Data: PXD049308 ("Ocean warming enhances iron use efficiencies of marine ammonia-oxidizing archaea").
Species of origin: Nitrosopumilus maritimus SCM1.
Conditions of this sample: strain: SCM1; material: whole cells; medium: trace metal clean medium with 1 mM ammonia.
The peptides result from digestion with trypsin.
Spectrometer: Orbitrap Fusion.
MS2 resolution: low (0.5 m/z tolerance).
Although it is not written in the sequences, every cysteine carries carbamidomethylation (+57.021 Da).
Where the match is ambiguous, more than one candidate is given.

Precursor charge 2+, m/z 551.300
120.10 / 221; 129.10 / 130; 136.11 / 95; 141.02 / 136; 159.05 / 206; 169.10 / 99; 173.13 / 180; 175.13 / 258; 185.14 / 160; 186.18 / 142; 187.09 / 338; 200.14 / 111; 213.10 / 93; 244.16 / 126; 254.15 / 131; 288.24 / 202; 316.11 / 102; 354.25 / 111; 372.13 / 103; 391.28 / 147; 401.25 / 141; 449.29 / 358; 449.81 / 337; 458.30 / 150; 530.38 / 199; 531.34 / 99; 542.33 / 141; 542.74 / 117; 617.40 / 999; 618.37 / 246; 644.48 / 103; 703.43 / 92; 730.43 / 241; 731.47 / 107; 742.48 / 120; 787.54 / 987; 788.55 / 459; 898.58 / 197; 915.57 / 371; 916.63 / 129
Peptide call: GEQGISELIR (prob. 99%)
Modifications: none
Elemental formula: C46H80N14O17
Monoisotopic mass: 1100.5826 Da
Intensity explained: 67%
Protein: F420-dependent oxidoreductase, putative (Nmar_0667, A9A3D4)
Location: 224-233
Species: Nitrosopumilus maritimus
Precursor neutral mass: 1100.585 Da
Explained peaks: y_1 175.13, y_2 288.24, y_3 401.25, y_4 530.38, y_5 617.40, y_6 730.43, y_7 787.54, y_8 915.57, y_8++ 458.30, b_2 187.09, b_4 372.13, y_8-H2O++ 449.29, b_2-H2O 169.10, b_4-H2O 354.25, a_2 159.05, prec-H2O++ 542.33, y_5 iso1 618.37, y_6 iso1 731.47, y_7 iso1 788.55, y_8 iso1 916.63